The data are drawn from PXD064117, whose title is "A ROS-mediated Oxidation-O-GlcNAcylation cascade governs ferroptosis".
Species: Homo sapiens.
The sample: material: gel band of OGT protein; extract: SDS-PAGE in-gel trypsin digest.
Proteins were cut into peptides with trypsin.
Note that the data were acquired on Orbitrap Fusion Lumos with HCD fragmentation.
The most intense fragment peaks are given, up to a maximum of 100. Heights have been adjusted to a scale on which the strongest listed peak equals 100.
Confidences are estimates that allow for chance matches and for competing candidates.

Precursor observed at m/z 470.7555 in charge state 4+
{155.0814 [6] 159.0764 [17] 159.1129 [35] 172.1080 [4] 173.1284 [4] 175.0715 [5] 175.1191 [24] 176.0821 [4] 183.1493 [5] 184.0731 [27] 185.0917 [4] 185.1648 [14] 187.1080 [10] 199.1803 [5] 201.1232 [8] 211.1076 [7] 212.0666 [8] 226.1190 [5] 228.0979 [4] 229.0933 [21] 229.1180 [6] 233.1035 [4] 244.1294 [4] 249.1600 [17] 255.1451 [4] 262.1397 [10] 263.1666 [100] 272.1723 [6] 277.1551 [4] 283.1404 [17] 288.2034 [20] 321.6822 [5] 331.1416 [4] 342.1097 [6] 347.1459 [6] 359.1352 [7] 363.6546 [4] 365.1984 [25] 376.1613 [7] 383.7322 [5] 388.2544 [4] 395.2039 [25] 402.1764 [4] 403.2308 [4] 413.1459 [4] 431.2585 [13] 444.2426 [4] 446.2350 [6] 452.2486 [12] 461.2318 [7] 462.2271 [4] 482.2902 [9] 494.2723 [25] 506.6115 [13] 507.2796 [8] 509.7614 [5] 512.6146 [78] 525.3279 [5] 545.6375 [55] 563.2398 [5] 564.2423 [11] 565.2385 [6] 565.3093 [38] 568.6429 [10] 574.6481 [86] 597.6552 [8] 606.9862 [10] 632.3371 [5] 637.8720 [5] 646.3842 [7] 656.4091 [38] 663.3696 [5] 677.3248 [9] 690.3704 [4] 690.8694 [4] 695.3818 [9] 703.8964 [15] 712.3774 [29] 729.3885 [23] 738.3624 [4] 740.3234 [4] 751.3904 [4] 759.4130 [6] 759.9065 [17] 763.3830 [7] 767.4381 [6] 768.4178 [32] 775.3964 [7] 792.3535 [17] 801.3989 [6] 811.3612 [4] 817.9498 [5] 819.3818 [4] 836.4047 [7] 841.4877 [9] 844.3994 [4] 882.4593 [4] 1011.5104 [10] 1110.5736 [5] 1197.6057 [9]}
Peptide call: ASSVEDTARPLVEPRPR (99%)
Modified residues: none | Molecular formula: C79H134N26O27 | Calculated monoisotopic mass: 1878.9912 Da | Mass error: +0.9 ppm | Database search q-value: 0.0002 | Taxon: Homo sapiens
Assigned peaks:
175.1191  y_1 +R
272.1723  y_2 +P
525.3279  y_4 +PR
263.1666  y_4^2
482.2902  y_8^2
646.3842  y_11^2 +TAR
431.2585  y_11^3
703.8964  y_12^2 +D
768.4178  y_13^2 +E
512.6146  y_13^3
817.9498  y_14^2 +V
545.6375  y_14^3
574.6481  y_15^3 +S
159.0764  b_2 +AS
255.1451  y_2-17
637.8720  y_11-17^2
695.3818  y_12-17^2
759.4130  y_13-18^2
759.9065  y_13-17^2
228.0979  b_3-18